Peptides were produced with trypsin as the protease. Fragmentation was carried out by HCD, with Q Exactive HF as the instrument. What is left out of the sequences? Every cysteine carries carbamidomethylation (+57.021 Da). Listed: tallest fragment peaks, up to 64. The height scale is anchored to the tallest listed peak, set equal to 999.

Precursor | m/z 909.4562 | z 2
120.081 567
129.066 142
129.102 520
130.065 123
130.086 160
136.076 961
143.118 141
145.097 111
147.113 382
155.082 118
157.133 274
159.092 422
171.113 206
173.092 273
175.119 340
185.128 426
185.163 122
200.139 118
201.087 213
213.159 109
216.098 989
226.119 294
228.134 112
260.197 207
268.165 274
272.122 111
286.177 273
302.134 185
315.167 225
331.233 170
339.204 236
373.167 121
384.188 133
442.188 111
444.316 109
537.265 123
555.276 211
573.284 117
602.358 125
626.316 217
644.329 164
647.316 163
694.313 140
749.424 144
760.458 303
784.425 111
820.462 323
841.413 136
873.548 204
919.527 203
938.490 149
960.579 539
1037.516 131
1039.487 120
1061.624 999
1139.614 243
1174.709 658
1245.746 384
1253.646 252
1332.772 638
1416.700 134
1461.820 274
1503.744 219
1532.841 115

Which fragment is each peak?
147.113 y1, 260.197 y2, 602.358 y5, 749.424 y6, 820.462 y7, 919.527 y8, 1139.614 y10, 1253.646 y11, 1416.700 y12, 1503.744 y13, 216.098 b2, 315.167 b3, 129.102 y1-H2O, 130.086 y1-NH3, 384.188 b4-H2O, 120.081 immonium F, 136.076 immonium Y

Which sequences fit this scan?
TNVSYNGYVAFDNILK [99%]